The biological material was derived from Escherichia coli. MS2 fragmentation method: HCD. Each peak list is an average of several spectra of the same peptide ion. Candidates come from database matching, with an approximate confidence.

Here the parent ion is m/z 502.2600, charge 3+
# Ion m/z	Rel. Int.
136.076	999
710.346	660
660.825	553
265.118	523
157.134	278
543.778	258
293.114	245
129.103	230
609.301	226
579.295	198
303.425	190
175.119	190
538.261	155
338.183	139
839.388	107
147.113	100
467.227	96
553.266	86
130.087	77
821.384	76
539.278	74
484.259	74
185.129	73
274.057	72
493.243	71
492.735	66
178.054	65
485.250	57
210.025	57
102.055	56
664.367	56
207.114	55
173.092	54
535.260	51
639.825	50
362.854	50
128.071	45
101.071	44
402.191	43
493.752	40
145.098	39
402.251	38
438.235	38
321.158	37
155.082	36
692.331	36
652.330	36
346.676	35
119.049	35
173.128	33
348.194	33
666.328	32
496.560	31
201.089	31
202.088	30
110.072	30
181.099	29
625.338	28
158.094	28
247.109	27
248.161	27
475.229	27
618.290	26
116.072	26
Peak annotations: 101.071 is imm(Q), 102.055 is imm(E), 110.072 is imm(H), 136.076 is imm(Y), 157.134 is a2, 158.094 is y1-NH3, 175.119 is y1, 185.129 is b2, 348.194 is b3, 467.227 is y3, 535.260 is y8-NH3++, 543.778 is y8++, 579.295 is y9++, 660.825 is y10++
Potential peptides:
  ALYAPTRQHYER - probable
Mods: none
Formula: C67H101N21O19
Theoretical neutral mass: 1503.7583 Da
Source protein: Iron uptake system component EfeO (efeO, P0AB24)
Organism: Escherichia coli
Residues the ladder does not order: A1-L2, P5-H9, Y10-E11